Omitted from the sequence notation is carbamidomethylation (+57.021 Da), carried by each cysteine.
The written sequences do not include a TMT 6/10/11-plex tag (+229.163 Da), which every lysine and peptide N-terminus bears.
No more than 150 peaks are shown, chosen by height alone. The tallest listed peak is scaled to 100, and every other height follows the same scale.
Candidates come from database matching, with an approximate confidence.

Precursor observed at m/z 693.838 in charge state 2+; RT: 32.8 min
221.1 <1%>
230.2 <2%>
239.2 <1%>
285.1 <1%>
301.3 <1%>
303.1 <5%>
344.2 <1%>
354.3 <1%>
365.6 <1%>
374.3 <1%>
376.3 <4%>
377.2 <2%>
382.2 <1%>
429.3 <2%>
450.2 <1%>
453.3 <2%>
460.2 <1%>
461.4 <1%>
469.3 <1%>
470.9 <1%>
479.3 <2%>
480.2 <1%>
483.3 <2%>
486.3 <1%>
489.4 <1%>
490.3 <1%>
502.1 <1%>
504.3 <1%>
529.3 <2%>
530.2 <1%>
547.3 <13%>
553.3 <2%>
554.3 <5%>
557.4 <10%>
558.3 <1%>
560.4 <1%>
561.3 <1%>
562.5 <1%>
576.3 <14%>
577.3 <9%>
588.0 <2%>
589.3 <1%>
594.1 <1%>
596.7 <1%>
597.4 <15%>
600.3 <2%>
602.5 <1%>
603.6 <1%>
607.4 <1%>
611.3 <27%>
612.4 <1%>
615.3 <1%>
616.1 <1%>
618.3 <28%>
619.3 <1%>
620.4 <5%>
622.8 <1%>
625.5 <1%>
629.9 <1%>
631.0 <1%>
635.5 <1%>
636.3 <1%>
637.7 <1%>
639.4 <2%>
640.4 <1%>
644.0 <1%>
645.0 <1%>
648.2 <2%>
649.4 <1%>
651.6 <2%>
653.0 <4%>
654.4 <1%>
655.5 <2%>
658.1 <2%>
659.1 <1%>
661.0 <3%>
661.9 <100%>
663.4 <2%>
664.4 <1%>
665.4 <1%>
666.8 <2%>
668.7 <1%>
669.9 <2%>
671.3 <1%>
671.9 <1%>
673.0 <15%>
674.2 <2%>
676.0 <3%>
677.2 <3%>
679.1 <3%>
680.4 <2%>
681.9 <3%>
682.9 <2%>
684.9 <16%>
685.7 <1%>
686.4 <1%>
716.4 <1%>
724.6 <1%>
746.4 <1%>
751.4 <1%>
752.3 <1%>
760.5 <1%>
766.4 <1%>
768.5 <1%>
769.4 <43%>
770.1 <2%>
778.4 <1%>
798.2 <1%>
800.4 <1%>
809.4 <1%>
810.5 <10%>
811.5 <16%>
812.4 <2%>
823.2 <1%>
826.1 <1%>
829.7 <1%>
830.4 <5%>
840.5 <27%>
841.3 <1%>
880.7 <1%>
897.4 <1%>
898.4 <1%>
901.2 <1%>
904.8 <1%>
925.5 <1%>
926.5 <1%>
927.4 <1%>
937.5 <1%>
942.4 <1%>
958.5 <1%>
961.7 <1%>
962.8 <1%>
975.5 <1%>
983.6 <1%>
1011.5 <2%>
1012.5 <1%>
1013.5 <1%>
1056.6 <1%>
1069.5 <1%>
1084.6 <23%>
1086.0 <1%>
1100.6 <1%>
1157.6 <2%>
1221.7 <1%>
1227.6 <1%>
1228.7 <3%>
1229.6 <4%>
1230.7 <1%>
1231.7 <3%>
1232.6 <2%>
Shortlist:
1) AQGAPDAPFHM[Oxidation] (prob. 0.99)
Explained intensity: 37%
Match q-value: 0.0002
Protein's organism: Homo sapiens
Neutral mass: 1385.661 Da
Order taken from the database: A1-A4, P5-D6, P8-F9
Ions assigned: 303.1 -> y(2); 547.3 -> y(4); 618.3 -> y(5); 830.4 -> y(7); 557.4 -> b(4); 769.4 -> b(6); 840.5 -> b(7); 1084.6 -> b(9); 611.3 -> b(10)^2+; 600.3 -> y(5)-H2O; 684.9 -> precursor-H2O^2+; 558.3 -> b(4) iso1; 619.3 -> y(5) iso1

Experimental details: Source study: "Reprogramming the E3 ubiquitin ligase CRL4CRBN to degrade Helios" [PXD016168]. Biological source: Homo sapiens. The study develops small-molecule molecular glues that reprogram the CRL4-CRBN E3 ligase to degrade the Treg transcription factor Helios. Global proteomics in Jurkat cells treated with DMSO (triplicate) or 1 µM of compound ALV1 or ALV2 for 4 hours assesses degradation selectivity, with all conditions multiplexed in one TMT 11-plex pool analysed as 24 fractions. Protein cleavage by trypsin. Instrument: Orbitrap Fusion Lumos; fragmentation: CID. The fragment scans are low resolution (about ±0.5 m/z).